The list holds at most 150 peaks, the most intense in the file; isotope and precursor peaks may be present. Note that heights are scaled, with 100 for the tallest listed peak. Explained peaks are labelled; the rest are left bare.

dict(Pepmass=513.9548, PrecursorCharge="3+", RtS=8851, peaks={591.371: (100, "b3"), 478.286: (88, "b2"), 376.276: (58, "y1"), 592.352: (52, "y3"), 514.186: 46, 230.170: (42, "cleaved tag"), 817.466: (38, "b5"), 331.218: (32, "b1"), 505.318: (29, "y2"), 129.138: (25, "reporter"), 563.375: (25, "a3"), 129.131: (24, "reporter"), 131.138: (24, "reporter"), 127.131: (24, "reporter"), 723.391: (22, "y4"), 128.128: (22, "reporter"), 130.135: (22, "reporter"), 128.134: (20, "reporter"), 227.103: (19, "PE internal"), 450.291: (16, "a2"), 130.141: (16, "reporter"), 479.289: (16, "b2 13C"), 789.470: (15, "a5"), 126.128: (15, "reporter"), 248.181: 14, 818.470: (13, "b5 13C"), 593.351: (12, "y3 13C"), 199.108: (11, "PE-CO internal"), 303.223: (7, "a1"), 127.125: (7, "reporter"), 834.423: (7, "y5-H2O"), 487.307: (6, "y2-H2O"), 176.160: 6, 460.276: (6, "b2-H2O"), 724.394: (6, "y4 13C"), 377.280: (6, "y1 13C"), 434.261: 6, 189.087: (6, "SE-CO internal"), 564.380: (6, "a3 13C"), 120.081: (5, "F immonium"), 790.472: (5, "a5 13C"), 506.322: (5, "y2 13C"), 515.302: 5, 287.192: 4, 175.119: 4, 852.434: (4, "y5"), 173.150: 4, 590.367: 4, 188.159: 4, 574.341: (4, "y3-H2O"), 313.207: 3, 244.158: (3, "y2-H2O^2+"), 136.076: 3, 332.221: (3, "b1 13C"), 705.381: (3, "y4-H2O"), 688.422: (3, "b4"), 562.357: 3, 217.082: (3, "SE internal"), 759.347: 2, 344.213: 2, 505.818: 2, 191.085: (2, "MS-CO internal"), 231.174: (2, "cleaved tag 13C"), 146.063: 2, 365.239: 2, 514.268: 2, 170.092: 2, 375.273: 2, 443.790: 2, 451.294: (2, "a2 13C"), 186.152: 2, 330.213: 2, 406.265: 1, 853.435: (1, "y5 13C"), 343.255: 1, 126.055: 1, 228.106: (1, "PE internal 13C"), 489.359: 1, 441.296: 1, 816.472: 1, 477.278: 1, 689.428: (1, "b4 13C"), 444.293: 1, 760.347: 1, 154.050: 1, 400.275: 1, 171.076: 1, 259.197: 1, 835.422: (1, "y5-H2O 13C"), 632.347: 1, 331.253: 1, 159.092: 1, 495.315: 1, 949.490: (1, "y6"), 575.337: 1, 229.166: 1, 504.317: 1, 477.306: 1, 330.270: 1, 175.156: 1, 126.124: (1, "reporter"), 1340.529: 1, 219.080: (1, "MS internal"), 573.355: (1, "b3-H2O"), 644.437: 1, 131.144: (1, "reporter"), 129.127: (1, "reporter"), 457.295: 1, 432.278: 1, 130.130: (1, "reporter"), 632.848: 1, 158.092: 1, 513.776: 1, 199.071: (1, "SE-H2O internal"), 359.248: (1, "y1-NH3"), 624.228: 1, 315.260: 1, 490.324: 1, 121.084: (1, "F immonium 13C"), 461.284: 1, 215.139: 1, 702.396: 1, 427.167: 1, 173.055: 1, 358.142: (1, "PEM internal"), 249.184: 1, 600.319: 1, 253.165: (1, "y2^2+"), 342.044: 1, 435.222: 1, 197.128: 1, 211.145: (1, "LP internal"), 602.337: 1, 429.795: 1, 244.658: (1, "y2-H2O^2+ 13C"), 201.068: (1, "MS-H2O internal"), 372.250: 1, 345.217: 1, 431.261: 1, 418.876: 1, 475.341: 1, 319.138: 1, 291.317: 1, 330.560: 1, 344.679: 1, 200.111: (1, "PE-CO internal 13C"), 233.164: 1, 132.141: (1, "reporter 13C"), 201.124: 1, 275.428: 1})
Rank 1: (tmt)-TFLPEMSEK(tmt)
Est. probability: 99%
Calculated monoisotopic mass: 1538.8420 Da; Error: +0.4 ppm; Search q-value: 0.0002; From protein: NADH dehydrogenase [ubiquinone] 1 alpha subcomplex subunit 10, mitochondrial (NDUFA10, O95299); Residues: 244-252; Species: Homo sapiens; Measured neutral mass: 1538.843 Da

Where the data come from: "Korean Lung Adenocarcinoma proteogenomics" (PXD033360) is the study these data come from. Organism of origin: Homo sapiens. Proteogenomic study of lung adenocarcinoma in never-smokers lacking EGFR and ALK alterations, integrating genome, transcriptome and TMT-based proteome and phosphoproteome of tumors and adjacent normal tissue. Tumors were classified into proliferation, immune, angiogenesis and metabolism subgroups with distinct outcomes. Each run is one high-pH fraction of a TMT 10-plex set mixing several patients' samples. Sample conditions: material: lung tissue; clinical group: never-smoker lung adenocarcinoma without EGFR or ALK alteration; extract: tryptic peptides, high-pH reversed-phase fraction, global proteome; fraction: 4. Enzymatic digestion was performed using trypsin. Acquisition: HCD on Q Exactive.